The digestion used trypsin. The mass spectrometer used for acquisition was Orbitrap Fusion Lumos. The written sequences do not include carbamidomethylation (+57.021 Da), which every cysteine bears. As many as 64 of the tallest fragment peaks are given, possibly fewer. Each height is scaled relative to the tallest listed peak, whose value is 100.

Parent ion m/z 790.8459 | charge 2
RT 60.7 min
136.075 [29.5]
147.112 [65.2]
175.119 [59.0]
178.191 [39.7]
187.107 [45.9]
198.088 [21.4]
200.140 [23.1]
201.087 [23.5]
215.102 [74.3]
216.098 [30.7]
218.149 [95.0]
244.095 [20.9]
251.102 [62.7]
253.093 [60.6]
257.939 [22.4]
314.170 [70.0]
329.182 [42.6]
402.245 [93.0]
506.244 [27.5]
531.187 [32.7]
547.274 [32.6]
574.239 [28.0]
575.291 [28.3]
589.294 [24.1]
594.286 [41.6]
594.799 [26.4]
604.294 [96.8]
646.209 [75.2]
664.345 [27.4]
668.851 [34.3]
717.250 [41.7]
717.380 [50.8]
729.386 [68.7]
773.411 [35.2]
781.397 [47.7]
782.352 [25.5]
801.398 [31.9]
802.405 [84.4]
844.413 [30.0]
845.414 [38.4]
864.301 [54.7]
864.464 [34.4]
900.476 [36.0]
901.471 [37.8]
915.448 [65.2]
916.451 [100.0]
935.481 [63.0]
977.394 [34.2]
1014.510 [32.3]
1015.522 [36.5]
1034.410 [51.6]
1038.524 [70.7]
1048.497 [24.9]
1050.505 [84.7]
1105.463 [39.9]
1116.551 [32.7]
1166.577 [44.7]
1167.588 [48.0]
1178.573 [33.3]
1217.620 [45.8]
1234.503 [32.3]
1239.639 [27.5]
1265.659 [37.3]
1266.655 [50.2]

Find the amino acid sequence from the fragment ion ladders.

A precursor at m/z 790.8459 with charge 2+ means a neutral mass of 1579.677 Da.

Beginning at water plus a proton (19.018), read the y ions from the C-terminus:
y1 147.112: +128.094 = K
y2 218.149: +71.037 = A
y ion 547.274: +329.125 = a stretch that the mass alone does not identify
y ion 604.294: +57.020 = G
y ion 717.380: +113.086 = L/I
y ion 935.481: +218.101 = a mass that would fit A + F
y ion 1050.505: +115.024 = D
What is left from the last y ion to MH+: 530.18 = a stretch that the mass alone does not identify

b ions in order from the N-terminus, measured from a proton (1.007):
b ion 531.187: +530.180 = a stretch that the mass alone does not identify
b ion 646.209: +115.022 = D
b ion 717.250: +71.041 = A
b ion 864.301: +147.051 = F
b ion 977.394: +113.093 = L/I
b ion 1034.410: +57.016 = G
b ion 1105.463: +71.053 = A
b ion 1234.503: +129.040 = E
MH+ - H2O - last b ion: 328.17 = a stretch that the mass alone does not identify

Between the cleavages of b 1234.503 and y 218.149, by the precursor mass: 129.04 = E

Putting the steps together: <530.180>DAFLGAEEAK. This is not a full sequence. L stands for leucine or isoleucine, which have the same mass.

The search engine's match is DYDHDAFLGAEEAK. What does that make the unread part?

Gap 530.180 -> DYDH (530.176)
Calculated mass 1579.679 Da; observed 1579.677 Da.

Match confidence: firm
Fragment ions:
mz,ion
147.112,y1
218.149,y2
547.274,y5
604.294,y6
717.380,y7
935.481,y9
1050.505,y10
594.286,y11²⁺
531.187,b4
646.209,b5
717.250,b6
864.301,b7
977.394,b8
1034.410,b9
1105.463,b10
1234.503,b11
200.140,y2-H2O
329.182,y3-H2O
251.102,a2
136.075,imm(Y)